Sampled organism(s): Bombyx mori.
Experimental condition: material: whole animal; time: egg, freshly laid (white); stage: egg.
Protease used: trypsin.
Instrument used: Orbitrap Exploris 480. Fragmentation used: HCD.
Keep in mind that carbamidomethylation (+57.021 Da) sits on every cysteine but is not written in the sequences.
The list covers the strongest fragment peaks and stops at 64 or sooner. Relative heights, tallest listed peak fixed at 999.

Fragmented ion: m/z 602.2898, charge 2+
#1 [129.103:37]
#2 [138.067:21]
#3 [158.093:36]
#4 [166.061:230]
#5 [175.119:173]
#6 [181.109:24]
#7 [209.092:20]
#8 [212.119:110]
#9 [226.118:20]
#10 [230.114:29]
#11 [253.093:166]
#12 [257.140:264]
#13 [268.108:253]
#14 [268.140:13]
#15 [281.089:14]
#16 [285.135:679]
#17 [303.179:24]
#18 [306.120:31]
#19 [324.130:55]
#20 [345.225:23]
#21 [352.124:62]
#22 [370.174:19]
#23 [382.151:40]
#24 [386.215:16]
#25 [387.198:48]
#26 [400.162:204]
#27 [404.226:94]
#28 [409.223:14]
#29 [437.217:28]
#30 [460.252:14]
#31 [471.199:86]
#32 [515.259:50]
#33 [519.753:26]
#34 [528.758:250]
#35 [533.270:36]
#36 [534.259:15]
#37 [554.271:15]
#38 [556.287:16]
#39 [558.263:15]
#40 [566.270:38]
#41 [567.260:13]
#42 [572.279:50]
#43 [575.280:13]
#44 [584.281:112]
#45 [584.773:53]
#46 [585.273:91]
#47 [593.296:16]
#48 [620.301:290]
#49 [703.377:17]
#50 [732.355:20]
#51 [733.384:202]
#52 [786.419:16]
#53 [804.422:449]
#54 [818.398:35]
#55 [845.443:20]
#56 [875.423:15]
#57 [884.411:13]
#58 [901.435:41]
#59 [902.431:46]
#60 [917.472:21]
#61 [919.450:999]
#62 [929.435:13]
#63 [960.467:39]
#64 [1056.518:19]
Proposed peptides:
1) FHDAISETQR [very high]
Molecular formula: C51H78N16O18; Monoisotopic mass: 1202.5680 Da; Precursor error: -2.5 ppm; Share of listed intensity explained: 77%; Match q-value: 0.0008; Protein's organism: Bombyx mori; Observed mass: 1202.565 Da; Peptide ends: one end was not made by the enzyme; Order not shown by the fragments: none
Annotation: y(1)-NH3 158.093; y(1) 175.119; internal TQ 230.114; internal HD 253.093; a(2) 257.140; b(2) 285.135; y(2) 303.179; internal HDA 324.130; b(3)-H2O 382.151; y(3)-H2O 386.215; y(3)-NH3 387.198; b(3) 400.162; y(3) 404.226; internal HDAI 437.217; b(4) 471.199; y(4)-H2O 515.259; y(9)-H2O²⁺ 519.753; y(9)²⁺ 528.758; y(4) 533.270; a(5) 556.287; b(5)-H2O 566.270; b(5) 584.281; y(5) 620.301; y(6) 733.384; y(7)-H2O 786.419; y(7) 804.422; y(8)-H2O 901.435; y(8)-NH3 902.431; y(8) 919.450; y(9) 1056.518